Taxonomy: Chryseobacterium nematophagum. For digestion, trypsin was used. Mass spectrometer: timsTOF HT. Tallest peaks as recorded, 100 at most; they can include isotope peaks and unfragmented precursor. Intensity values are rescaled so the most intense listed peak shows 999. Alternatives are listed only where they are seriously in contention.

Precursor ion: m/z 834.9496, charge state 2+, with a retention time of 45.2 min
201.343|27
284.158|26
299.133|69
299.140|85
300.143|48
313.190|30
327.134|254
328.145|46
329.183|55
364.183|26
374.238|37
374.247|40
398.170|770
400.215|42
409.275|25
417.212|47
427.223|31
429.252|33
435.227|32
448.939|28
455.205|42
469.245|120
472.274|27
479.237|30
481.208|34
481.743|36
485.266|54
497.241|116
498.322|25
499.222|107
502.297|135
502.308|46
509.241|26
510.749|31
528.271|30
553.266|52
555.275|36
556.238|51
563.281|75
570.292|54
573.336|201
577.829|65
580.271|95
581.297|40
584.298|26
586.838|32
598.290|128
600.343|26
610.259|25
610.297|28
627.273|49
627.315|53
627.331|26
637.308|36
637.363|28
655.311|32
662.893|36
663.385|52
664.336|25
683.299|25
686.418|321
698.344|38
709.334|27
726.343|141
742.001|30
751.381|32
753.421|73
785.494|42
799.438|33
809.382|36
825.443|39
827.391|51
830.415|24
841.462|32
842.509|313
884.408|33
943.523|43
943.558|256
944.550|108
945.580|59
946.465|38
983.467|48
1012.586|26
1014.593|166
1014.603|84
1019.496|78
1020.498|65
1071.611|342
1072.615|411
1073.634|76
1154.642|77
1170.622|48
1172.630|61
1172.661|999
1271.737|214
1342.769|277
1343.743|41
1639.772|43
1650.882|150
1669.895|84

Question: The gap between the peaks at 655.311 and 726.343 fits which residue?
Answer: They sit 71.032 apart, and that matches alanine (A) (residue mass 71.037).

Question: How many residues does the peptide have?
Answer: 16 residues long.

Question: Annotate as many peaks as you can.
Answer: [(1172.661, "y12"), (398.170, "b3"), (1072.615, "y11+i"), (1071.611, "y11"), (686.418, "y6"), (842.509, "y8"), (1342.769, "y14"), (943.558, "y9"), (327.134, "b2"), (1271.737, "y13"), (573.336, "y5"), (1014.593, "y10"), (726.343, "b7"), (502.297, "y4"), (598.290, "b5"), (469.245, "a4"), (497.241, "b4"), (580.271, "b5-H2O"), (299.140, "a2"), (1154.642, "y12-H2O"), (753.421, "y15^2"), (577.829, "y12-H2O^2"), (329.183, "int. AVTG"), (570.292, "a5"), (485.266, "y4-NH3"), (627.315, "a6"), (663.385, "y14-NH3^2"), (827.391, "b8"), (983.467, "b10"), (785.494, "y7"), (374.238, "y3"), (662.893, "y14-H2O^2"), (637.308, "b6-H2O"), (809.382, "b8-H2O"), (884.408, "b9"), (435.227, "int. YAVT"), (586.838, "y12^2"), (655.311, "b6"), (313.190, "int. LAQ"), (479.237, "b4-H2O"), (472.274, "y9^2")]

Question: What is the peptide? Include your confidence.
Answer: YYAVTGATGVLAQLNK
Posterior probability: 0.99